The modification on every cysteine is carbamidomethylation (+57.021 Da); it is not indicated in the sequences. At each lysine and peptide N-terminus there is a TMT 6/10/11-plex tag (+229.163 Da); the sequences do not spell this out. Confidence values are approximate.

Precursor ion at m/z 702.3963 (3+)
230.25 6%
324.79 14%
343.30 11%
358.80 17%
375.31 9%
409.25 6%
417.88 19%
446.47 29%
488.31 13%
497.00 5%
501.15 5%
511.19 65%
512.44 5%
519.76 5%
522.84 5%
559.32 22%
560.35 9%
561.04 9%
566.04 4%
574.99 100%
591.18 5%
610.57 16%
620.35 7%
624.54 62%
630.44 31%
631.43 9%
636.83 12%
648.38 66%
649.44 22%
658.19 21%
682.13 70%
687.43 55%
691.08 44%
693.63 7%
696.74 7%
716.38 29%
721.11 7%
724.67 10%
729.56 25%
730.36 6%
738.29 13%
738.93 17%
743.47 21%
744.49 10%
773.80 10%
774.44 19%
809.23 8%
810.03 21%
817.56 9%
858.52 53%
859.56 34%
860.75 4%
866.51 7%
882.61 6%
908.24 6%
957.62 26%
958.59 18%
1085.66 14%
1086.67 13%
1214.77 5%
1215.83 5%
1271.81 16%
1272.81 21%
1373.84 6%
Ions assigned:
375.31	y3
488.31	y4
559.32	y5
630.44	y6
743.47	y7
858.52	y8
1085.66	y10
1214.77	y11
1271.81	y12
636.83	y12 2+
343.30	b1
648.38	b4
324.79	b4 2+
417.88	b5 2+
446.47	b6 2+
574.99	b8 2+
624.54	b9 2+
682.13	b10 2+
738.29	b11 2+
773.80	b12 2+
620.35	a4
511.19	b3 or b7 2+
729.56	y13 2+ or b11-H2O 2+
560.35	y5 isotope
631.43	y6 isotope
649.44	b4 isotope
744.49	y7 isotope
859.56	y8 isotope
1215.83	y11 isotope
ID: LPAHWGEQVDLAALTVR
Probability correct: 99%
Alternative assignments: n/a
Modified residues: only the fixed ones | Error: +1.8 ppm | Bond coverage: 12 of 16 | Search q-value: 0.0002 | Source protein: Intraflagellar transport protein 122 homolog (PAPYR_6413, A0ABQ8UJX9) | Protein positions: 1192-1208

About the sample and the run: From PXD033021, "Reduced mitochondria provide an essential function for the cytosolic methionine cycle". Organism: Paratrimastix pyriformis. Sample details: material: cells; tmt channels: differential centrifugation subcellular fractions (LOPIT). Proteins were proteolysed with trypsin. How were the spectra acquired? On Orbitrap Fusion, using CID. MS2 resolution: low (0.5 m/z tolerance).